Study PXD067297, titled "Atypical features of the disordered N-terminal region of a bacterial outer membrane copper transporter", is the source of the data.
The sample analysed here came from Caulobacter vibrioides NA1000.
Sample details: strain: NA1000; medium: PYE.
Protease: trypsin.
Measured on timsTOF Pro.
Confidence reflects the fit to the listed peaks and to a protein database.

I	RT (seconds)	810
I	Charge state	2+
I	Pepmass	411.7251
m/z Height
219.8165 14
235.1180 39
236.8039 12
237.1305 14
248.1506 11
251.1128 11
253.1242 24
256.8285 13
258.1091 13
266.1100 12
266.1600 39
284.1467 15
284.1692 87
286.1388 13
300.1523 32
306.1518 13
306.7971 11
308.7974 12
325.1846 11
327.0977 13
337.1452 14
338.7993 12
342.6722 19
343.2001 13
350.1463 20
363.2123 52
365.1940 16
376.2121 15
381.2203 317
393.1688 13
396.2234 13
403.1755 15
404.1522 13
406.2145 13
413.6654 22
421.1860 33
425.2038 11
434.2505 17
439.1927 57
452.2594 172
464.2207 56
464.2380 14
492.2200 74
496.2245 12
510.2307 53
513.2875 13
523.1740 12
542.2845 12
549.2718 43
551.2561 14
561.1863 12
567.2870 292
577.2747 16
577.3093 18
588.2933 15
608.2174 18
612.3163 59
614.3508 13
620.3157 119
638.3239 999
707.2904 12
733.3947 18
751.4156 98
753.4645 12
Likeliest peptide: ALADAPHK (prob. 0.99)
Mods: none; Molecular formula: C36H59N11O11; Calculated mass: 821.4396 Da; Precursor error: -4.7 ppm; Backbone bonds with an ion: 6 of 7; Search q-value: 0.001; Taxon: Caulobacter vibrioides; Measured neutral mass: 821.436 Da; Order not fixed by the main ion series: H7-K8
Fragment matches:
  638.3239 y6
  381.2203 y3
  567.2870 y5
  452.2594 y4
  620.3157 y6-H2O
  751.4156 y7
  284.1692 y2
  363.2123 y3-H2O
  549.2718 y5-H2O
  235.1180 internal PH
  266.1600 y2-H2O
  300.1523 internal LAD
  733.3947 y7-H2O
  434.2505 y4-H2O
  376.2121 y7++
  284.1467 y5++
  258.1091 internal ADA